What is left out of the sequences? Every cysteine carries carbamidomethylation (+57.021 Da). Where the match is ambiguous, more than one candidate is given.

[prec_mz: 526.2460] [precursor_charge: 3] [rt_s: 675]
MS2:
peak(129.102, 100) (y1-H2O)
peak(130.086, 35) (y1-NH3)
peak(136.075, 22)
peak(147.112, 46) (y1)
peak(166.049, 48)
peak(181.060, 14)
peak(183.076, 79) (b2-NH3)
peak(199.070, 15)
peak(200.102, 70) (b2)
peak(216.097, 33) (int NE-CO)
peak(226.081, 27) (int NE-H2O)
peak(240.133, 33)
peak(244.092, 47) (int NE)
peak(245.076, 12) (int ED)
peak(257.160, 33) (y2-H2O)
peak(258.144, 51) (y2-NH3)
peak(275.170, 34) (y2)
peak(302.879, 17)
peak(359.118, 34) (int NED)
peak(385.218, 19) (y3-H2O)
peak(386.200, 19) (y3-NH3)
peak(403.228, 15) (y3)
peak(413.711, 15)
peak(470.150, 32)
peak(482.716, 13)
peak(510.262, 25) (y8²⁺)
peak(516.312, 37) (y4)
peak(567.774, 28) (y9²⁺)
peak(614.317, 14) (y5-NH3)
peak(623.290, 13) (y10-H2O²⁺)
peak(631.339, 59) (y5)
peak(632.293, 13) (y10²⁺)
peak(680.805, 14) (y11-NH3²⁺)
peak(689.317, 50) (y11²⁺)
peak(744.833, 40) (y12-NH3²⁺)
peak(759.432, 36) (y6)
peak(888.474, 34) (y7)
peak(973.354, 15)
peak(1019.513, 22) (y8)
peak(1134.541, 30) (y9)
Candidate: AQNEDMEKDLQQK (0.99)
PTMs: none | Calculated monoisotopic mass: 1575.7199 Da | Precursor error: -2.4 ppm | Explained intensity: 83% | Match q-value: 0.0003 | Protein match: Laminin subunit alpha-2 (Lama2, Q60675) | Position in protein: 1759-1771 | Protein's organism: Mus musculus | Observed mass: 1575.716 Da | Stretches of unproven order: A1-Q2

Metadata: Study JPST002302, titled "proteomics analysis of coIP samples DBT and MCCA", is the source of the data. Sample source (organism): Mus musculus. Recorded for this sample: genotype: wild type; treatment: anti-DBT antibody pull-down. The proteins underwent trypsin digestion. Instrument: Q Exactive (fragmentation by HCD).